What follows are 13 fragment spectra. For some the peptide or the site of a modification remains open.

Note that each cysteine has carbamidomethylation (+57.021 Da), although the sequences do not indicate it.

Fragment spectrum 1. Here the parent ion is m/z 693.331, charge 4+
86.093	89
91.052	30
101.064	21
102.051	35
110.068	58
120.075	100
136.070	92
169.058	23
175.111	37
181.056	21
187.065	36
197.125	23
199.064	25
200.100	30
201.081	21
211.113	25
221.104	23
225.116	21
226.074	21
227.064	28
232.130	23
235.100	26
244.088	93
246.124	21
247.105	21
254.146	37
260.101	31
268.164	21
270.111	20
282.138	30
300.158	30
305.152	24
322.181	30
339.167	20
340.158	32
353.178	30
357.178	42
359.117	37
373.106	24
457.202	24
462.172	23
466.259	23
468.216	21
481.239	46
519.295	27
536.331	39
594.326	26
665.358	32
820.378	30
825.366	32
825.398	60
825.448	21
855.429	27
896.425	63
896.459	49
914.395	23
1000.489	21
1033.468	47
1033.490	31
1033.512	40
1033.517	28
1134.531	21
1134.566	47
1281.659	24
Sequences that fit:
  EGLAQLDQYINEDFTHACETIFR	90%
Theoretical neutral mass: 2769.2704 Da | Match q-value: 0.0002 | From protein: Arabinose 5-phosphate isomerase (yrbH, A6TEL6)
Assignments: b2-18 (169.06); b3 (300.16); y2 (322.18); b4-18 (353.18); QLD internal (357.18); NED internal (359.12); b5-18 (481.24); y4-17 (519.30); b6-18 (594.33); y5 (665.36); y13(2+) (820.38); y6 (825.40); b8 (855.43); y7 (896.43); b9-18 (1000.49); y8 (1033.49); y9 (1134.53)

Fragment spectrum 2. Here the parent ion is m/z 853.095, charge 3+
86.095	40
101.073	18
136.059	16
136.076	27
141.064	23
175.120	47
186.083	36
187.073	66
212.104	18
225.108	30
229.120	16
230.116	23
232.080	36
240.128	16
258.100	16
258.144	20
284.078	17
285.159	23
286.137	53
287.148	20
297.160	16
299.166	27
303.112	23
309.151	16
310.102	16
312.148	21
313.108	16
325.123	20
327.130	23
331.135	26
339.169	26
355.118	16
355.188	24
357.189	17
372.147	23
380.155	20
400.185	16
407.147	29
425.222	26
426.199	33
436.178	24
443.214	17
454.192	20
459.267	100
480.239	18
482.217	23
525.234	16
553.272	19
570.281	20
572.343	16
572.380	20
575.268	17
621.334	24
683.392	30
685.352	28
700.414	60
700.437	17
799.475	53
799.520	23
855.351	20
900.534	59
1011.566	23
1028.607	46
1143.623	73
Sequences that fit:
  GEVVNAACAVDAGSIDQTVQLGQVR	90%
Theoretical neutral mass: 2556.2602 Da | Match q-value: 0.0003
Assignments: immonium L/I (86.10); immonium Q (101.07); y1 (175.12); b2 (187.07); QT-18 internal (212.10); EV internal (229.12); QT internal (230.12); a3 (258.14); VNA internal (285.16); b3 (286.14); AAC internal (303.11); y4 (459.27); b5-17 (482.22); b6-17 (553.27); b6 (570.28); y5 (572.34); y6-17 (683.39); y6 (700.41); y7 (799.48); b9-17 (855.35); y8 (900.53); y9-17 (1011.57); y10 (1143.62)

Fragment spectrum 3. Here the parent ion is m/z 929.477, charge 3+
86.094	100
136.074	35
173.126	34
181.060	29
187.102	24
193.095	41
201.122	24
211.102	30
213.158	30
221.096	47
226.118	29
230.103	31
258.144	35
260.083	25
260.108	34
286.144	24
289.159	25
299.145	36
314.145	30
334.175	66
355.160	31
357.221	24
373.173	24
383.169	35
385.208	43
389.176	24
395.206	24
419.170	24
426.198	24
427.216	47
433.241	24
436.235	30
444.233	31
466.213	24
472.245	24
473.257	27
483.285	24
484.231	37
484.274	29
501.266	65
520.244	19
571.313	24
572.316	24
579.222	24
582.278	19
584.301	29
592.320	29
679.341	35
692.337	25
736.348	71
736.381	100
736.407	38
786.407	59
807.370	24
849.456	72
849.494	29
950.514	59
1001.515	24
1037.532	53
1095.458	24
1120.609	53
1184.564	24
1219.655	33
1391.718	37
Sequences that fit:
  GYLVSGDLVVVTQGDVM(ox)STIGSTNTTR	90%
Theoretical neutral mass: 2785.3804 Da | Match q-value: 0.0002
Assignments: immonium L/I (86.09); immonium Y (136.07); a2 (193.10); b2 (221.10); IGS internal (258.14); GDL internal (286.14); b3 (334.18); SGDL internal (373.17); GDLV internal (385.21); b4 (433.24); y4-18 (473.26); y5 (592.32); y6 (679.34); b7 (692.34); y7 (736.35); y8 (849.46); y9 (950.51); y10 (1037.53); y11 (1184.56)

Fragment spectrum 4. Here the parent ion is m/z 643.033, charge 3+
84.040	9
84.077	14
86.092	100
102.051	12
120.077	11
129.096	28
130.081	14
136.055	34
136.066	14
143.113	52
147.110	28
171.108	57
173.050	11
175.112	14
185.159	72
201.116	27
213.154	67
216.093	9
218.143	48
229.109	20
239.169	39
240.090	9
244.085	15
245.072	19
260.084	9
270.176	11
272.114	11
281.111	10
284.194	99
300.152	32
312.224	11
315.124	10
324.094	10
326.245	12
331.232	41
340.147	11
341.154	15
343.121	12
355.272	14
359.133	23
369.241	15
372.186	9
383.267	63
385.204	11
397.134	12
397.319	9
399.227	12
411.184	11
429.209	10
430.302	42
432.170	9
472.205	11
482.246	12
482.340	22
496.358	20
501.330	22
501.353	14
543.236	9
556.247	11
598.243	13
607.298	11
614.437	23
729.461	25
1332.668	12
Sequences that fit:
  AVIVIVGDSTNEDLAVLAK	90%
Theoretical neutral mass: 1926.0674 Da | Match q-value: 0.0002
Assignments: b3 (284.19); IVI internal (326.25); y3 (331.23); a4 (355.27); b4 (383.27); DLAV internal (399.23); y4 (430.30); STNE internal (432.17); NEDL internal (472.21); b5 (496.36); y5 (501.33); y7 (729.46); y13 (1332.67)

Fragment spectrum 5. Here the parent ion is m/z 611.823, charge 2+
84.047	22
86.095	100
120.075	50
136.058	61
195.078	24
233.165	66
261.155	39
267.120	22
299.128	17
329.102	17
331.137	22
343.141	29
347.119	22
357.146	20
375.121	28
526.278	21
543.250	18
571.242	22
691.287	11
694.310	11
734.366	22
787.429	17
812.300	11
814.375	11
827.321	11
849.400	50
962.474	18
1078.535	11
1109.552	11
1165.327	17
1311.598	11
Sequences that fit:
  IFIDDGSTNIK	90%
Theoretical neutral mass: 1221.6241 Da | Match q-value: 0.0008
Assignments: immonium L/I (86.10); a2 (233.17); y7 (734.37); b8 (849.40); y9 (962.47); y10 (1109.55)

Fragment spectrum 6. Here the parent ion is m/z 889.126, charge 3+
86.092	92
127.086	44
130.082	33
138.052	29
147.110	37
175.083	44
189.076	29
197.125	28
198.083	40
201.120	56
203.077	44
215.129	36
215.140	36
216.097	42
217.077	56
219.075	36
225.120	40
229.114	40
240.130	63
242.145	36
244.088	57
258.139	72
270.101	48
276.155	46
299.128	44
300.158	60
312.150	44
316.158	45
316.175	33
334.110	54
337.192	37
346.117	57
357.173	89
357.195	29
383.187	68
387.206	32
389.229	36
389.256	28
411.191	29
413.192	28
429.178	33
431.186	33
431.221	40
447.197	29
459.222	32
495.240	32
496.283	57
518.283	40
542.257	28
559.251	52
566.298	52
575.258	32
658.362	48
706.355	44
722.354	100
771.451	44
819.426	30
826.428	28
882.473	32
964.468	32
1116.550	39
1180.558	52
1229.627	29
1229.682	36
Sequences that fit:
  AMLQDIATLTGGTVISEEIGM(ox)ELEK	85%
Theoretical neutral mass: 2664.3238 Da | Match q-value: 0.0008
Assignments: y1 (147.11); y2 (276.16); b3 (316.18); y4 (518.28); b5 (559.25); b8-18 (826.43); y8 (964.47); y10-64 (1116.55); y10 (1180.56); y11-64 (1229.63)

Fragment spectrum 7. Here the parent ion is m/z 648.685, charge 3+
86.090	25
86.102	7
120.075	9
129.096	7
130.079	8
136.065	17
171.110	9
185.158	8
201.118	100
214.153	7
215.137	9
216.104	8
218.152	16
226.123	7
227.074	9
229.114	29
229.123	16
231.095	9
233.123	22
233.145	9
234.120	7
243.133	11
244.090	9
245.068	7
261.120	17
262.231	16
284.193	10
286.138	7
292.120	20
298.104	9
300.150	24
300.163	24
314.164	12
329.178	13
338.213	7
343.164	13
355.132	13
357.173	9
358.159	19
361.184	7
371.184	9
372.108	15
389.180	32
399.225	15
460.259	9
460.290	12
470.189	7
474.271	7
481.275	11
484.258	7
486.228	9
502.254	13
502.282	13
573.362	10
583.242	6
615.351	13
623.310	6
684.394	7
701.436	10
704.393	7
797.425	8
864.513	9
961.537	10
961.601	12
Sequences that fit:
  DIAVLEDAGVPYQLLEAK	90%
Theoretical neutral mass: 1943.0252 Da | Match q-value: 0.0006 | From protein: D-amino acid dehydrogenase (dadA, A6TAW4)
Assignments: y2 (218.15); b2 (229.11); b3 (300.15); y3-18 (329.18); b4 (399.23); y8(2+) (481.28); y5 (573.36); y6-17 (684.39); y8 (961.54)

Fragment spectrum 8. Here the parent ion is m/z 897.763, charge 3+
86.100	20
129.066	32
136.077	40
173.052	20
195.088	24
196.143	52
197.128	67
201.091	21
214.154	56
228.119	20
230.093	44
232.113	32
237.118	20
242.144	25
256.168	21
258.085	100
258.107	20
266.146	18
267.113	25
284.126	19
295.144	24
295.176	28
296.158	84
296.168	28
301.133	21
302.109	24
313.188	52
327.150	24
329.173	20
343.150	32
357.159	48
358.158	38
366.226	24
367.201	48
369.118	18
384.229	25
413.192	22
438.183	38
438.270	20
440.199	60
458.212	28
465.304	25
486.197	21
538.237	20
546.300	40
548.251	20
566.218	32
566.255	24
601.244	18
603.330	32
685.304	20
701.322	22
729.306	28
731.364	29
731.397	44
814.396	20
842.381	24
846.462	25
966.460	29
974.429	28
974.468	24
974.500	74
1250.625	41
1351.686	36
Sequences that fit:
  QIAAVAEDGEPCVTYIGADGAGHYVK	90%
Theoretical neutral mass: 2690.2646 Da | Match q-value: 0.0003
Assignments: immonium L/I (86.10); immonium Y (136.08); a2 (214.15); IAA internal (256.17); GEP internal (284.13); b3-18 (295.18); b3-17 (296.16); b3 (313.19); y6-17(2+) (329.17); PCV internal (357.16); b4-17 (367.20); b4 (384.23); PCVT internal (458.21); y4 (546.30); y5 (603.33); y7 (731.40); b10-18 (966.46); y10 (974.47); y12 (1250.63); y13 (1351.69)

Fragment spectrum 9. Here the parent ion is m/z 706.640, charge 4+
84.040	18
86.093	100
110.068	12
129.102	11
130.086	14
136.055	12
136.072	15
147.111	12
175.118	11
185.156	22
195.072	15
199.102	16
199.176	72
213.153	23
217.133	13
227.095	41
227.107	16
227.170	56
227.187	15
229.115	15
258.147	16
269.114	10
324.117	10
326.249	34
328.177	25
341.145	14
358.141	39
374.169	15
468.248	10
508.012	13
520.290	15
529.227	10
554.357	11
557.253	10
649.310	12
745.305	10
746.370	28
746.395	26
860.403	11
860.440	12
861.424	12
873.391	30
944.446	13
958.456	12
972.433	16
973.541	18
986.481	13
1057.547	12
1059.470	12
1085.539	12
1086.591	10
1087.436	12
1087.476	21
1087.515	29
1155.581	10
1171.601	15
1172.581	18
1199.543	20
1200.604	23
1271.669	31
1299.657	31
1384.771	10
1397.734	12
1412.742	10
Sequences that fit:
  IIVIDVSENREEQLVLINPEMLEK	90%
Theoretical neutral mass: 2822.5099 Da | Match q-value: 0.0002 | From protein: Peptide deformylase (def, A6TEU0)
Assignments: y1-18 (129.10); y1-17 (130.09); y1 (147.11); y2-18 (258.15); b3 (326.25); y4 (520.29); b5 (554.36); y5 (649.31); y6 (746.37); y7 (860.40); b17-18(2+) (973.54); y9 (1086.59); b12 (1397.73)

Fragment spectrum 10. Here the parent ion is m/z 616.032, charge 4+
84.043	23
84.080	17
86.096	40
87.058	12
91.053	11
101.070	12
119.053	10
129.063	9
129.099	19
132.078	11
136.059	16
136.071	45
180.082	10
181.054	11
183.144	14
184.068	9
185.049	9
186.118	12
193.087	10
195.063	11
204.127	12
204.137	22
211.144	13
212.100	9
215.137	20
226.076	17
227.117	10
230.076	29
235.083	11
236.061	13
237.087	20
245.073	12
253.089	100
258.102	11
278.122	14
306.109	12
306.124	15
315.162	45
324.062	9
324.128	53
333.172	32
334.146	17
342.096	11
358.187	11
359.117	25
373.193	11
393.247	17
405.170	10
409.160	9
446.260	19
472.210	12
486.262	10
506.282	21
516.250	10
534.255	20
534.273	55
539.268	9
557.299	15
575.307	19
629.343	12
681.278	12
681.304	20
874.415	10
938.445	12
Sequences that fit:
  DHAPLM(ox)QEINQSGGYNDEIEGK	90%
Theoretical neutral mass: 2460.0863 Da | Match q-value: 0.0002 | From protein: ATP synthase subunit alpha (atpA, A6TG38)
Assignments: immonium K-17 (84.08); immonium L/I (86.10); immonium Q (101.07); y2 (204.14); b2-18 (235.08); b2 (253.09); b3-18 (306.12); y3-18 (315.16); b3 (324.13); y3 (333.17); NDE internal (359.12); y4 (446.26); b5-18 (516.25); b5 (534.27); y5-18 (557.30); y5 (575.31); b6 (681.30)

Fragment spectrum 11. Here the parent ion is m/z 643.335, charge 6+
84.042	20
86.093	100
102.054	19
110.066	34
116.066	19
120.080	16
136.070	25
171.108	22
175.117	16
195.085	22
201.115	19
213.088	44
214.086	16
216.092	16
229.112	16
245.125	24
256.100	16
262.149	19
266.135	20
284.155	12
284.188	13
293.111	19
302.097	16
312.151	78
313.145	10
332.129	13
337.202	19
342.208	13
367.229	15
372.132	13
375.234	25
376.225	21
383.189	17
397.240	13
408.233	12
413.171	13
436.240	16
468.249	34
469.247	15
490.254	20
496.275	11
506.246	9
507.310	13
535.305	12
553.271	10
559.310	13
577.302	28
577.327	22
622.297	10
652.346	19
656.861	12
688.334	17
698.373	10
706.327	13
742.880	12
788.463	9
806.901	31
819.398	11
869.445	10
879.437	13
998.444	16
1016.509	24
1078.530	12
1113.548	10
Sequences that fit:
  GLGHAVLCAHPVVGDEPVAVILPDVILDEYESDLSR	90%
Theoretical neutral mass: 3853.9560 Da | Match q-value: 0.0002
Assignments: immonium L/I (86.09); immonium E (102.05); y1 (175.12); y2-17 (245.13); y2 (262.15); GDE internal (302.10); PDV internal (312.15); y3 (375.23); y4 (490.25); b6 (535.31); y5 (577.30); y6-18 (688.33); y6 (706.33); b16(2+) (806.90); b9 (879.44); y8 (998.44); b10 (1016.51); b11 (1113.55)

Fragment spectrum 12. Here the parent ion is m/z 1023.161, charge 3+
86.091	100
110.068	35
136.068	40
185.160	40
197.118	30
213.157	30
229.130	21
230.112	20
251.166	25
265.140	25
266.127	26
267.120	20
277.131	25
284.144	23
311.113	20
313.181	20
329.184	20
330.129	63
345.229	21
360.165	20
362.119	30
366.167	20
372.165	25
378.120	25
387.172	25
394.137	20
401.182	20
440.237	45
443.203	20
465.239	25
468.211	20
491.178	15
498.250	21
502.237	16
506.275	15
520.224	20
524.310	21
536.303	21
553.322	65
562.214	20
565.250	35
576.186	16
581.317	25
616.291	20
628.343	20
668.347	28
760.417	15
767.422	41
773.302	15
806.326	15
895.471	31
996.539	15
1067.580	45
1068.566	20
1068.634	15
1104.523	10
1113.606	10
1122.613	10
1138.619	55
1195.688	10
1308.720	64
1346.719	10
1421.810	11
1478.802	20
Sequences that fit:
  IVDDMFETM(ox)YAEKGIGLAATQVDIHQR	45%
  IVDDM(ox)FETMYAEKGIGLAATQVDIHQR	40%
From protein: Peptide deformylase (def, A0A6H0A7V7)
Assignments (top candidate): b2 (213.16); AEK internal (329.18); VDD internal (330.13); y3 (440.24); y4-17 (536.30); y4 (553.32); y5 (668.35); y6 (767.42); y7 (895.47); y8 (996.54); y9 (1067.58); y10 (1138.62); y12 (1308.72); y13 (1421.81); y14 (1478.80)

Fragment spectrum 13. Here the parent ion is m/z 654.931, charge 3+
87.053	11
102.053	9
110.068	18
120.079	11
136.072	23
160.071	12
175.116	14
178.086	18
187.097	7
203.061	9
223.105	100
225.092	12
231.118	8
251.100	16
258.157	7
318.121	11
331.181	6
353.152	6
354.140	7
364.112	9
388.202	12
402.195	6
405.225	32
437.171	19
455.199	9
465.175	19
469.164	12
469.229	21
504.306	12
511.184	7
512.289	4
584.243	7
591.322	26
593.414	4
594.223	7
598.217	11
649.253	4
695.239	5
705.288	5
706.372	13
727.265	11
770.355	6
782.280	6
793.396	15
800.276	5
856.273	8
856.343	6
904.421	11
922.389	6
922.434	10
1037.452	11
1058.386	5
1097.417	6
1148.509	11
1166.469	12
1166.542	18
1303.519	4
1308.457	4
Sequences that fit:
  SYEESHEDESDSVFM(ox)R	90%
Theoretical neutral mass: 1961.7585 Da | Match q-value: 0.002
Assignments: immonium F (120.08); y1 (175.12); a2 (223.11); b2 (251.10); y2-64 (258.16); ESH internal (354.14); y3-64 (405.23); y3 (469.23); HEDE internal (511.18); p-17(3+) (649.25); y6 (770.36); y8-64 (922.43); y9-64 (1037.45); b11 (1308.46)

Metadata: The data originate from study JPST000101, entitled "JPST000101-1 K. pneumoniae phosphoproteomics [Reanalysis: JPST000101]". Material from Klebsiella pneumoniae was analysed. Phosphoproteomics of bacteria using a phosphopeptide enrichment protocol designed to identify over 1000 phosphopeptides from a single bacterial sample, used to define serine/threonine phosphorylation motifs. Protein cleavage by trypsin. The peptides were measured on TripleTOF 5600.